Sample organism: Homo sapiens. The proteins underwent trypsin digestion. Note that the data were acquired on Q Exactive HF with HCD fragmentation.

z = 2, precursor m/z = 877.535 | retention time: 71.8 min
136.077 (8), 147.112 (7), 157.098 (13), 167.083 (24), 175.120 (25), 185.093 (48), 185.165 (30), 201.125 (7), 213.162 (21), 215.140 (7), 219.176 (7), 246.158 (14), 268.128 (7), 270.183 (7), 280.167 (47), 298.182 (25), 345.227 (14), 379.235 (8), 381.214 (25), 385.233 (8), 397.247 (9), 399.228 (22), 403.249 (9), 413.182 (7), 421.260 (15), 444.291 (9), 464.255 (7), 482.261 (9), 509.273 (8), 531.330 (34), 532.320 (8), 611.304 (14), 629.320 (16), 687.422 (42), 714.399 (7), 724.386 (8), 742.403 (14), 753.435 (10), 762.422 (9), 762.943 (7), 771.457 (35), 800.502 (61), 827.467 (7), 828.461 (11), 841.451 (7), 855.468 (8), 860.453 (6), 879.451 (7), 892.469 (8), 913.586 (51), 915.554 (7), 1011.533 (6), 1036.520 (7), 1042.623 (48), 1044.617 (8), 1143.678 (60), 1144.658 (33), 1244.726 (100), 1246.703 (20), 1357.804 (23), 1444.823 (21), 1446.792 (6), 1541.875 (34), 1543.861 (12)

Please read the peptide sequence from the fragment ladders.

Given a precursor m/z of 877.535 and a charge of 2+, the neutral mass equals 1753.055 Da.

Reading the y ions from the C-terminus, with water plus a proton (19.018) as the start:
y1 175.120: +156.102 = R
y2 246.158: +71.038 = A
y3 345.227: +99.069 = V
y4 444.291: +99.064 = V
y5 531.330: +87.039 = S
y 687.422: +156.092 = a gap (could be R, or G + V, in either order)
y 800.502: +113.080 = L/I
y 913.586: +113.084 = L/I
y 1042.623: +129.037 = E
y 1143.678: +101.055 = T
y 1244.726: +101.048 = T
y 1357.804: +113.078 = L/I
y 1444.823: +87.019 = S
y 1541.875: +97.052 = P
Going from the last y ion to the whole peptide (MH+): 212.19 = a gap of unknown composition

The b ions, taken from the N-terminus, build up from a proton (1.007):
b2 213.162: +212.155 = a gap (could be L/I + V, in either order)
b4 397.247: +184.085 = a gap (could be P + S, in either order)
b 841.451: +444.204 = a gap of unknown composition

Putting the steps together: {212.155}PSLTTELL{156.092}SVVAR. This is not a full sequence. Read L as L or I.

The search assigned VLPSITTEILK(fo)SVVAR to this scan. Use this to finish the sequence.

Gap 212.155 -> VL (212.152)
Gap 156.092 -> K(fo) (156.090)
Total: 1753.035 Da calculated, 1753.055 Da from the precursor.

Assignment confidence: fairly confident, 90%
Fragment annotation:
175.120  y1
246.158  y2
345.227  y3
444.291  y4
531.330  y5
687.422  y6
800.502  y7
913.586  y8
1042.623  y9
1143.678  y10
1244.726  y11
1357.804  y12
1444.823  y13
1541.875  y14
771.457  y14++
213.162  b2
397.247  b4
841.451  b8
714.399  y13-NH3++
762.943  y14-NH3++
379.235  b4-H2O
185.165  a2
157.098  PS-CO internal
167.083  PS-H2O internal
185.093  PS internal
201.125  SI internal
215.140  IT internal
270.183  LK(fo) internal
399.228  PSIT internal
629.320  PSITTE internal